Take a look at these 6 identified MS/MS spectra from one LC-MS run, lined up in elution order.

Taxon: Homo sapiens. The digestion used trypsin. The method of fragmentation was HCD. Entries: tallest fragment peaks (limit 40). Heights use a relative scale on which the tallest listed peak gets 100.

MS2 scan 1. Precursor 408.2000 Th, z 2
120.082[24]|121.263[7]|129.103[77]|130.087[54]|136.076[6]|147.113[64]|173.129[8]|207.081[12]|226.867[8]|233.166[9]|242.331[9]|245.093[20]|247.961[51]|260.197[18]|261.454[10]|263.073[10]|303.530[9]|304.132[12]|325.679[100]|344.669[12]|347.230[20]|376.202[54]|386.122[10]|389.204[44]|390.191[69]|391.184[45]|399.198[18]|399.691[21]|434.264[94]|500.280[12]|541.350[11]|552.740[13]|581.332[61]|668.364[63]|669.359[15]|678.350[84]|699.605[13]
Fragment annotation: 147.113 y1, 260.197 y2, 347.230 y3, 434.264 y4, 581.332 y5, 668.364 y6, 129.103 y1-H2O, 130.087 y1-NH3, 325.679 y6-H2O(2+), 207.081 a2, 376.202 precursor-CH4SO(2+), 399.198 precursor-H2O(2+), 399.691 precursor-NH3(2+), 120.082 F immonium
Peptide call: M(ox)SFSSLK (confidence 0.90)
Precursor mass error: -5.0 ppm; Observed mass: 814.385 Da

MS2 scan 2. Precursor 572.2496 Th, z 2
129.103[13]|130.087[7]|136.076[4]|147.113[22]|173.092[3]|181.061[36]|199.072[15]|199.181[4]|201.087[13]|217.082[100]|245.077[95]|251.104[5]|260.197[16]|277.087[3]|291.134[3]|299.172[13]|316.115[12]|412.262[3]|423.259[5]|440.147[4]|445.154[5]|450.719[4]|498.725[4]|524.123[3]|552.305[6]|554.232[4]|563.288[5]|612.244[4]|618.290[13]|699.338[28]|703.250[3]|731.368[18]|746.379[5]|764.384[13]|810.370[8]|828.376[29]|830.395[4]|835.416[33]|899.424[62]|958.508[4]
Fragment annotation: 147.113 y1, 260.197 y2, 423.259 y3, 552.305 y4, 699.338 y5, 828.376 y6, 899.424 y7, 245.077 b2, 316.115 b3, 445.154 b4, 129.103 y1-H2O, 130.087 y1-NH3, 764.384 y6-CH4SO, 810.370 y6-H2O, 835.416 y7-CH4SO, 217.082 a2, 173.092 int. EA-CO, 201.087 int. EA, 277.087 int. EM(ox), 440.147 int. M(ox)EY, 136.076 Y immonium
Peptide call: DEAEM(ox)EYLK (confidence 0.99)
Precursor mass error: +3.9 ppm; Observed mass: 1142.485 Da

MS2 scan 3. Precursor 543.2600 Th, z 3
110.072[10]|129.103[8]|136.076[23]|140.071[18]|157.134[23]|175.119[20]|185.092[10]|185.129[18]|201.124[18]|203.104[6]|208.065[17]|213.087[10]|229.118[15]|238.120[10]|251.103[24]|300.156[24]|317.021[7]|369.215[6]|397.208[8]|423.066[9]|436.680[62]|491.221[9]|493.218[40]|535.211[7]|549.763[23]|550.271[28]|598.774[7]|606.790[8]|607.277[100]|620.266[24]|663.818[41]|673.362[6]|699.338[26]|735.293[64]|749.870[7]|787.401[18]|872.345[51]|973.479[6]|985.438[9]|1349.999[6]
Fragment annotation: 175.119 y1, 491.221 y4, 620.266 y5, 735.293 y6, 872.345 y7, 436.680 y7(2+), 985.438 y8, 493.218 y8(2+), 549.763 y9(2+), 607.277 y10(2+), 663.818 y11(2+), 699.338 y12(2+), 749.870 y13(2+), 213.087 b2-H2O, 397.208 b4-H2O, 203.104 a2, 157.134 int. AL-CO, 185.129 int. AL, 201.124 int. LD-CO, 229.118 int. LD, 300.156 int. ALD, 110.072 H immonium
Peptide call: ETALDILHN(deam)ENSDR (confidence 0.99)
Precursor mass error: +5.9 ppm; Observed mass: 1626.758 Da

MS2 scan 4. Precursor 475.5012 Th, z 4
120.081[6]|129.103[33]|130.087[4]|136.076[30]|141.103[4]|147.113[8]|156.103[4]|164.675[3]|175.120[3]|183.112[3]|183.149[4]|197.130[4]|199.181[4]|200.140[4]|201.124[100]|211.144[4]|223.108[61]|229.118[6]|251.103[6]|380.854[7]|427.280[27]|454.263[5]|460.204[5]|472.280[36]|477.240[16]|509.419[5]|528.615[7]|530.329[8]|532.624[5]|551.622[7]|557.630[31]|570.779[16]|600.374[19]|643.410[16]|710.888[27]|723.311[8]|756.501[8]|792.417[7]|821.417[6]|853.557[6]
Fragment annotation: 147.113 y1, 472.280 y4, 600.374 y5, 710.888 y12(2+), 792.417 y13(2+), 528.615 y13(3+), 557.630 y14(3+), 229.118 b2, 129.103 y1-H2O, 130.087 y1-NH3, 454.263 y4-H2O, 201.124 a2, 183.149 int. PL-CO, 211.144 int. PL, 223.108 int. SY-CO, 251.103 int. SY, 460.204 int. SDKE, 120.081 F immonium, 136.076 Y immonium
Peptide call: N(deam)ISYSDKEFTIKPLDK (confidence 0.90)
Precursor mass error: +4.4 ppm; Observed mass: 1897.976 Da

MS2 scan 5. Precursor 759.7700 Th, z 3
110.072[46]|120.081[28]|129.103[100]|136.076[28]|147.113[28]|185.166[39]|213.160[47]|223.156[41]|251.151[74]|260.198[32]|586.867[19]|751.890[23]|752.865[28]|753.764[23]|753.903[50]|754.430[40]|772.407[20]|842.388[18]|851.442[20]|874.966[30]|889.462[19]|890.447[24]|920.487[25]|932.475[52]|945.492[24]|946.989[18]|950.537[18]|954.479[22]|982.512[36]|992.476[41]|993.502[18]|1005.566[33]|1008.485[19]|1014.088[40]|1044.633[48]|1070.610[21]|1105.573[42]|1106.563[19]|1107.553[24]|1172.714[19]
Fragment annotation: 147.113 y1, 260.198 y2, 1044.633 y9, 1172.714 y10, 586.867 y10(2+), 1014.088 y17(2+), 1070.610 y18(2+), 251.151 b2, 992.476 b8, 1105.573 b9, 945.492 b16(2+), 129.103 y1-H2O, 1005.566 y17-NH3(2+), 223.156 a2, 753.764 precursor-H2O(3+), 110.072 H immonium
Peptide call: HLQEQLNELKTEIEALKLK (confidence 0.90)
Precursor mass error: +6.2 ppm; Observed mass: 2276.288 Da

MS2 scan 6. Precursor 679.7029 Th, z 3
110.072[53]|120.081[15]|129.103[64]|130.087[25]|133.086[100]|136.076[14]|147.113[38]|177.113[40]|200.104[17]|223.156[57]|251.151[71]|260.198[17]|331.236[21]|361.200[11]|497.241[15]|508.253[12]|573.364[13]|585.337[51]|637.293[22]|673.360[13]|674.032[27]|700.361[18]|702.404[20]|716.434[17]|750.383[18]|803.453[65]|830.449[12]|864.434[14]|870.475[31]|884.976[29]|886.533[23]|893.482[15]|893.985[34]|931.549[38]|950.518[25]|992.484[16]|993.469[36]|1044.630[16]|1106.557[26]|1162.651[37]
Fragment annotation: 147.113 y1, 260.198 y2, 331.236 y3, 573.364 y5, 702.404 y6, 803.453 y7, 931.549 y8, 1044.630 y9, 893.985 y15(2+), 950.518 y16(2+), 251.151 b2, 508.253 b4, 637.293 b5, 750.383 b6, 864.434 b7, 993.469 b8, 497.241 b8(2+), 1106.557 b9, 129.103 y1-H2O, 130.087 y1-NH3, 884.976 y15-H2O(2+), 361.200 b3-H2O, 223.156 a2, 674.032 precursor-NH3(3+), 110.072 H immonium
Peptide call: HLQEQ(deam)LNELKTEIEALK (confidence 0.98)
Precursor mass error: +3.9 ppm; Observed mass: 2036.087 Da